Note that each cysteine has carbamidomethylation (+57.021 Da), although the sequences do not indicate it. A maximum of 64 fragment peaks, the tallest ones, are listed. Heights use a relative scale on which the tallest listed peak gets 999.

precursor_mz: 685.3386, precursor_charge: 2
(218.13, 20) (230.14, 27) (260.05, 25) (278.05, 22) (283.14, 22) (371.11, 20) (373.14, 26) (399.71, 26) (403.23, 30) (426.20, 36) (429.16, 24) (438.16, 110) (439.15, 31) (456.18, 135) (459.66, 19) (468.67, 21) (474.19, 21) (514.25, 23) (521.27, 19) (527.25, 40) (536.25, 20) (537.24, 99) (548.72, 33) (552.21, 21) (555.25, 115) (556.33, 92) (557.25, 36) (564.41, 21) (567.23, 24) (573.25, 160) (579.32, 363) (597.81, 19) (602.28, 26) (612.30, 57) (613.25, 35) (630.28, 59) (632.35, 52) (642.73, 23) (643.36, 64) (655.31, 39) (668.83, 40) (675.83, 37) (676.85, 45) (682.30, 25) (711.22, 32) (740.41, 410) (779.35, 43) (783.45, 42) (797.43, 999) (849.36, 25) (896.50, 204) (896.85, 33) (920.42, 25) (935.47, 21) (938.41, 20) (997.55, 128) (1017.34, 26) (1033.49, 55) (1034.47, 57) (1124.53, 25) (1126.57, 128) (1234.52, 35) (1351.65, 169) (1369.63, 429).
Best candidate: ENETVGPSGPGVAR - 99%
Mods: none; Formula: C56H92N18O22; Monoisotopic mass: 1368.6634 Da; Matched intensity: 50%; Bond coverage: 7 of 13; Neutral mass: 1368.663 Da
Peak identities: b3 at 373.14 | b4-H2O at 456.18 | b4 at 474.19 | b5-H2O at 555.25 | y6 at 556.33 | b5 at 573.25 | a6 at 602.28 | y13-NH3 2+ at 612.30 | b6-NH3 at 613.25 | b6 at 630.28 | y7 at 643.36 | y8 at 740.41 | y9 at 797.43 | y10 at 896.50 | y11 at 997.55 | b12 at 1124.53

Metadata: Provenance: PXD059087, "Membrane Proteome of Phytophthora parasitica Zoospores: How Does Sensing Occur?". Sample species: Phytophthora nicotianae. Experimental condition: material: zoospore flagella membrane fraction; time: zoospore stage; medium: V8 liquid medium, then 2% water agar for 7 days, zoospores released in water; extract: membrane-enriched (Mem-PER), SDS-PAGE gel band in-gel tryptic digest. The sample was digested using trypsin. What were the spectra measured on? timsTOF Pro.